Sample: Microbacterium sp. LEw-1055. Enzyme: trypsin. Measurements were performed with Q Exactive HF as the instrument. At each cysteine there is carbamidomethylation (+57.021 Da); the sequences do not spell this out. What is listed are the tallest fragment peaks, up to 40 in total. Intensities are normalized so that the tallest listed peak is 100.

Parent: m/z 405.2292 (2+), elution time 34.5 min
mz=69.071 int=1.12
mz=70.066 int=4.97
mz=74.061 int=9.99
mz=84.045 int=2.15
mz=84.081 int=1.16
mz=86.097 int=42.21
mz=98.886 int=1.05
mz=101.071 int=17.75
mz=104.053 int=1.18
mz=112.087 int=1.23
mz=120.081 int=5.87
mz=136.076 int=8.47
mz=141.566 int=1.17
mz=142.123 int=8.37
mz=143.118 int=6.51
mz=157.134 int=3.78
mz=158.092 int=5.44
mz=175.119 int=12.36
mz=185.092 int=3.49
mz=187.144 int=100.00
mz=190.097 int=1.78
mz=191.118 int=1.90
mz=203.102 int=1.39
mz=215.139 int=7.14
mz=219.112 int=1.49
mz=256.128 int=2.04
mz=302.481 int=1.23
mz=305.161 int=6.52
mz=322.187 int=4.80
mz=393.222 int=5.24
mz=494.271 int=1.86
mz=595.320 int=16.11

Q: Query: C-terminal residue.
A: R, arginine.

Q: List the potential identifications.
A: TITTAFR
Confidence: very high, 99%
Alternatives: none in contention

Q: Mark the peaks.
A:
| m/z | ion |
|---|---|
| 187.14 | a2 |
| 86.10 | Imm-L/I |
| 595.32 | y5 |
| 175.12 | y1 |
| 74.06 | a1 |
| 215.14 | b2 |
| 305.16 | y2-NH3 |
| 120.08 | Imm-F |
| 158.09 | y1-NH3 |
| 393.22 | y3 |
| 322.19 | y2 |
| 185.09 | internal TT-H2O |
| 191.12 | internal AF-CO |
| 494.27 | y4 |
| 219.11 | internal AF |
| 203.10 | internal TT |
| 112.09 | Imm-R-NH3 |

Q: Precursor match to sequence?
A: Error -0.6 ppm vs. calculated m/z 405.2294.

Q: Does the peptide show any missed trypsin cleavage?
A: No site was missed.